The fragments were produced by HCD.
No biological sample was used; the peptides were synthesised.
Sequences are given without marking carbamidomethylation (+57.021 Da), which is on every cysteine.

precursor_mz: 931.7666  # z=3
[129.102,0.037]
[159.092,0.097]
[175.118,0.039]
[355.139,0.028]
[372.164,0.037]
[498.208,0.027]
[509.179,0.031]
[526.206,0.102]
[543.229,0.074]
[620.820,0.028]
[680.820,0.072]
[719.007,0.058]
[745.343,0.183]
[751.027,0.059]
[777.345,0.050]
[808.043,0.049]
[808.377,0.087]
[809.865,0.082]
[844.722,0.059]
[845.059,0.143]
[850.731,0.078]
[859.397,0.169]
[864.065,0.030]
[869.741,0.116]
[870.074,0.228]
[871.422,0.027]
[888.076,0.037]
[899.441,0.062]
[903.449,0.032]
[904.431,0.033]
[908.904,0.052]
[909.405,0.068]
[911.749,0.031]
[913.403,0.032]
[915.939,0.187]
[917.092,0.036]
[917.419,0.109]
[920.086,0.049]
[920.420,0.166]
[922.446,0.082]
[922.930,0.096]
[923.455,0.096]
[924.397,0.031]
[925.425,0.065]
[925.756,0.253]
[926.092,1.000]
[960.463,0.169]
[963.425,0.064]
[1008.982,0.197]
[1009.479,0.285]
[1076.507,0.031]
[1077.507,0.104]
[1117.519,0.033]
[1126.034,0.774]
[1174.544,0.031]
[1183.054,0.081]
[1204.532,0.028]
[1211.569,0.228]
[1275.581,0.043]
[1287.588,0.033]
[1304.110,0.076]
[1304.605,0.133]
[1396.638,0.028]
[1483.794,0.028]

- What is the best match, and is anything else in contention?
  1. WGQGNPHWIVEEREDGTNVNNWR [0.99]

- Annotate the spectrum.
  immonium W = 159.092; y1 = 175.118; b3-NH3 = 355.139; b3 = 372.164; b5-NH3 = 526.206; b5 = 543.229; y11^2 = 680.820; y12^2 = 745.343; b7 = 777.345; y20^3 = 808.043; y20^3 M+1 = 808.377; y13^2 = 809.865; y21^3 = 850.731; y14^2 = 859.397; y22^3 = 869.741; y22^3 M+1 = 870.074; y7 = 903.449; b15-NH3^2 = 908.904; b15-NH3^2 M+1 = 909.405; y15^2 = 915.939; b15^2 = 917.419; parent-H2O^3 = 925.756; parent-NH3^3 = 926.092; y8 = 960.463; b8 = 963.425; y16^2 = 1008.982; y16^2 M+1 = 1009.479; b9 = 1076.507; y17^2 = 1077.507; y18-NH3^2 = 1117.519; y18^2 = 1126.034; y19-NH3^2 = 1174.544; y19^2 = 1183.054; y10 = 1204.532; y20^2 = 1211.569; y21^2 = 1275.581; b11-NH3 = 1287.588; y22^2 = 1304.110; b11 = 1304.605